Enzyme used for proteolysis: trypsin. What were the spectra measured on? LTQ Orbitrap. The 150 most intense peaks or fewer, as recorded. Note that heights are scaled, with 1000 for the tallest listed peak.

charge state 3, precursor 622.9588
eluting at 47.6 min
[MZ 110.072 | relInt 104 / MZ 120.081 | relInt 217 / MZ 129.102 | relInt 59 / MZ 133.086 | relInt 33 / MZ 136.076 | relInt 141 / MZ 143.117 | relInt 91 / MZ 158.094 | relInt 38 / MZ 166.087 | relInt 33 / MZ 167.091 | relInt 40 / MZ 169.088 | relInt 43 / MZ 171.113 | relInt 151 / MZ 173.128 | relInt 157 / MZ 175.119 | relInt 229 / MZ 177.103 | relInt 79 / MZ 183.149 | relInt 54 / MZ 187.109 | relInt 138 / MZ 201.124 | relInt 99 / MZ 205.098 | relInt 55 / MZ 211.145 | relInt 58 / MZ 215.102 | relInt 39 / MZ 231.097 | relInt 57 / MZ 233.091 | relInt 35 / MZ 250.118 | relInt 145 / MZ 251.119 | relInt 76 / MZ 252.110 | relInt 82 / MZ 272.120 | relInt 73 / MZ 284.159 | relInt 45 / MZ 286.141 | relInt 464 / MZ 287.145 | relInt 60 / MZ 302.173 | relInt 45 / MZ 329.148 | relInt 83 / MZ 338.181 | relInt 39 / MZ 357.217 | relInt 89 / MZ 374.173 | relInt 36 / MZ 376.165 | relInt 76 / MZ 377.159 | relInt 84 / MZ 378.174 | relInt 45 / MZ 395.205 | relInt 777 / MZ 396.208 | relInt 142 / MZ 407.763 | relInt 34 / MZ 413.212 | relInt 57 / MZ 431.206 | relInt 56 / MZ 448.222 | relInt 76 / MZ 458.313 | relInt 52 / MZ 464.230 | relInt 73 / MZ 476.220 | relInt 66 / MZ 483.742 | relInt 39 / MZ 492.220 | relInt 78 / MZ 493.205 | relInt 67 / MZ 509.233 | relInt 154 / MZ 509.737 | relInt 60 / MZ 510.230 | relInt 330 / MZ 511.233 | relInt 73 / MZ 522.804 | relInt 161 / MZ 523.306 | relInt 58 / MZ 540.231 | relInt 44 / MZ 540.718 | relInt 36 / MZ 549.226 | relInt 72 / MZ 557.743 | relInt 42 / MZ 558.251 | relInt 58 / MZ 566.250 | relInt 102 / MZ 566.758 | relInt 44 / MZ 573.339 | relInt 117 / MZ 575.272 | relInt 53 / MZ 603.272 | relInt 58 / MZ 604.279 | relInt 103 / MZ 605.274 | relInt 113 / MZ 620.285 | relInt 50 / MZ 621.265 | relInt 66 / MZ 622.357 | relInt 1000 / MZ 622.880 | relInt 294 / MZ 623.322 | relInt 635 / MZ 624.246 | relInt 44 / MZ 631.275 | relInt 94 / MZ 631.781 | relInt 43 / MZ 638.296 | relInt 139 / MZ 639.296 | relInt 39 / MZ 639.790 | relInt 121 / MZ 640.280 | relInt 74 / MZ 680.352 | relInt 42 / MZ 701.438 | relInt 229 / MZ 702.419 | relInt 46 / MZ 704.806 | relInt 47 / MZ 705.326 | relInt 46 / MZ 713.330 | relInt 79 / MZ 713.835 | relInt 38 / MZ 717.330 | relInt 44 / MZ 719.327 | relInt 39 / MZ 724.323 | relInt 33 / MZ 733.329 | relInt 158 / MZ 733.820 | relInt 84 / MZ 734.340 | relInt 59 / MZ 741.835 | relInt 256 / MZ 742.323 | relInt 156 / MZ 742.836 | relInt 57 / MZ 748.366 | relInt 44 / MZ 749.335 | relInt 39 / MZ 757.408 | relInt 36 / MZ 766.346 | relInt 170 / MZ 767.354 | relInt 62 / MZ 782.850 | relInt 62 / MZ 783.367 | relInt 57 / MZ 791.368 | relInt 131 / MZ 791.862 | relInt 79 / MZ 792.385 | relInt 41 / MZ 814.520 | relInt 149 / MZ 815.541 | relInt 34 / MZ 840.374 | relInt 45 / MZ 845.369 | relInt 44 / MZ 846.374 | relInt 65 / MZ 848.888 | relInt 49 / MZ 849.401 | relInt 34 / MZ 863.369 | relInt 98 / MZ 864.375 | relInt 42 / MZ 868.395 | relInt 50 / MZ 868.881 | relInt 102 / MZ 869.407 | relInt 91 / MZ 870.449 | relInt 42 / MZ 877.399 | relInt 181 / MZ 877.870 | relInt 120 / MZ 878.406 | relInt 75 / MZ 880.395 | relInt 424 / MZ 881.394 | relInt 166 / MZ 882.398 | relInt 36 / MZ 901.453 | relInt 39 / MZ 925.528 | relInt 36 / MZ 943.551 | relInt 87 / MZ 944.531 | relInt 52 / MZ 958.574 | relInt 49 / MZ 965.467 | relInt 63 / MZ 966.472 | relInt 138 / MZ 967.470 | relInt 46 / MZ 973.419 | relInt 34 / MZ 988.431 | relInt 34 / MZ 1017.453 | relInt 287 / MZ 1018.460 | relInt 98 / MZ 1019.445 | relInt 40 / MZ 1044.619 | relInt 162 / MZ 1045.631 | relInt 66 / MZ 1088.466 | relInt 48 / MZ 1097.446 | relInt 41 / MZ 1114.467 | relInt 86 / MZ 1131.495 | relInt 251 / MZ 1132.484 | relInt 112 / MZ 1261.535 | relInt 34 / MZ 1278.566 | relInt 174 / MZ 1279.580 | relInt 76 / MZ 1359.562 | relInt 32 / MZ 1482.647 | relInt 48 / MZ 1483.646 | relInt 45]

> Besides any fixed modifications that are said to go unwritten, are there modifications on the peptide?
Yes, it has deamidation on N13.

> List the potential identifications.
IGDVGFFNHNQQN[+0.9840]GYR (secure, 99%)

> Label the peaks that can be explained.
y3 395.205; b3 286.141; y7 880.395; y4 510.230; y8 1017.453; y12++ 741.835; y9 1131.495; y1 175.119; F immonium 120.081; y15++ 877.399; y10 1278.566; y6 766.346; y7 M+1 881.394; y12-NH3++ 733.329; y8++ 509.233; b2 171.113; y3 M+1 396.208; Y immonium 136.076; y5 638.296; DV-CO internal 187.109; y13++ 791.368; y10++ 639.790; H immonium 110.072; y9++ 566.250; y15-NH3++ 868.881; y7-NH3 863.369; y8 M+1 1018.460; y10-NH3++ 631.275; a2 143.117; y9-NH3 1114.467; GDVG internal 329.148; NH internal 252.110; GF-CO internal 177.103; y11++ 713.330; y4-H2O 492.220; y10 M+1 1279.580; y4 M+1 511.233; y4-NH3 493.205; y5-NH3 621.265; y6 M+1 767.354; y13-NH3++ 782.850; y8++ M+1 509.737; b3 M+1 287.145; GF internal 205.098; y15-H2O++ 868.395; y14++ 848.888; y12 1482.647; y11-NH3++ 704.806; y14-NH3++ 840.374; y3-NH3 378.174; y12 M+1 1483.646; y10-NH3++ M+1 631.781; y9-NH3++ 557.743; y7-NH3 M+1 864.375; y6-NH3 749.335; y5 M+1 639.296; DV internal 215.102; y2 338.181; y1-NH3 158.094; y11++ M+1 713.835; y7 M+2 882.398; y10-NH3 1261.535

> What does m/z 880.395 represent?
Peak m/z 880.395 -> y7: the last 7 residues (NQQNGYR), charge 1+.

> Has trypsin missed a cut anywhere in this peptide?
No missed sites.

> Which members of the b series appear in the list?
b2 and b3.